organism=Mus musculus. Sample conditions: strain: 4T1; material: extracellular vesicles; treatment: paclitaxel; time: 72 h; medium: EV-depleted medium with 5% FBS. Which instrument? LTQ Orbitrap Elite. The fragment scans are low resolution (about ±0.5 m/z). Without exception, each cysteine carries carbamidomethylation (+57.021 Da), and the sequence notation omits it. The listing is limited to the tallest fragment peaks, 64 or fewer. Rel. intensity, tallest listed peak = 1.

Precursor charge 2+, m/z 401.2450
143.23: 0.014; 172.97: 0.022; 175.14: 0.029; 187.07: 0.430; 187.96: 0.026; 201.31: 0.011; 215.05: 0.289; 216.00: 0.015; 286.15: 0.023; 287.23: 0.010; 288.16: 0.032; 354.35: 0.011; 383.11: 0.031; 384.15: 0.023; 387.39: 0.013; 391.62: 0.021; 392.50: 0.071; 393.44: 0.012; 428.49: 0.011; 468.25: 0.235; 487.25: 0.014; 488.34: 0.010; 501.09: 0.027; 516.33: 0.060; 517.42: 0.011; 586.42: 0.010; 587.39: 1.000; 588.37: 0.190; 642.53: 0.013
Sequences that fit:
#1 TIADIIR - moderate, 65%
Ions assigned:
143.23: 0.014 ?; 172.97: 0.022 ?; 175.14: 0.029 y1; 187.07: 0.430 a2; 187.96: 0.026 ?; 201.31: 0.011 ?; 215.05: 0.289 b2; 216.00: 0.015 ?; 286.15: 0.023 b3; 287.23: 0.010 ?; 288.16: 0.032 y2; 354.35: 0.011 ?; 383.11: 0.031 b4-18; 384.15: 0.023 ?; 387.39: 0.013 ?; 391.62: 0.021 ?; 392.50: 0.071 ?; 393.44: 0.012 ?; 428.49: 0.011 ?; 468.25: 0.235 ?; 487.25: 0.014 ?; 488.34: 0.010 ?; 501.09: 0.027 ?; 516.33: 0.060 y4; 517.42: 0.011 y4 isotope; 586.42: 0.010 ?; 587.39: 1.000 y5; 588.37: 0.190 y5 isotope; 642.53: 0.013 ?